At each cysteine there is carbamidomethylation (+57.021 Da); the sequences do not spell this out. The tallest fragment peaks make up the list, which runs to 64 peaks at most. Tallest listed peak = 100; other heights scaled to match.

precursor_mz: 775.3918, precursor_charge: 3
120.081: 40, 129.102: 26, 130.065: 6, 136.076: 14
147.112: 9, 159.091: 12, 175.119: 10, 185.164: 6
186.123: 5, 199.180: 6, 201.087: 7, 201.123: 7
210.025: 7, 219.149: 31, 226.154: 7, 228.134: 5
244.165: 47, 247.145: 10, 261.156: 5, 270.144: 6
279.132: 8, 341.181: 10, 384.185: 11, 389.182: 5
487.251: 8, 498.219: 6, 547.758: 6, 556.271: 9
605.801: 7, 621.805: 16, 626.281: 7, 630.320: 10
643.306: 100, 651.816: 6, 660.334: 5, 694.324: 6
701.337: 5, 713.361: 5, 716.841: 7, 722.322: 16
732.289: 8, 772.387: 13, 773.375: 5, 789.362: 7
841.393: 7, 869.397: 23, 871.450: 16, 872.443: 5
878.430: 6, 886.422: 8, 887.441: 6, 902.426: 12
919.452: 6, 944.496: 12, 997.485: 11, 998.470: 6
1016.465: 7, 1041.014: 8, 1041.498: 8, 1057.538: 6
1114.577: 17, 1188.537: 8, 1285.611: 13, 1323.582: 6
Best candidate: RESYWFKNVGSVVAVDQDPK [0.99]
Modified residues: none
Molecular formula: C105H158N28O32
Calculated mass: 2323.1597 Da
Mass error: -2.6 ppm
Bond coverage: 12 of 19
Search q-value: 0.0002
Observed mass: 2323.154 Da
Fragment ions:
y(1)	147.112
y(2)	244.165
y(4)	487.251
y(6)	701.337
y(7)	772.387
y(8)	871.450
y(10)	1057.538
y(11)	1114.577
b(5)	722.322
b(6)	869.397
b(7)	997.485
b(8)²⁺	556.271
b(9)²⁺	605.801
b(16)²⁺	919.452
b(18)²⁺	1041.014
y(1)-H2O	129.102
y(2)-H2O	226.154
y(3)-H2O	341.181
b(8)-NH3²⁺	547.758
a(5)	694.324
a(6)	841.393
Imm-F	120.081
Imm-Y	136.076
Imm-W	159.091

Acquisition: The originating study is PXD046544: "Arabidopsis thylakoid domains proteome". Sample source (organism): Arabidopsis thaliana. Sample details: strain: Col-0; genotype: wild type; material: thylakoid stroma lamellae fraction. The proteins underwent trypsin digestion. The instrument in this experiment was Q Exactive; ions were fragmented by HCD.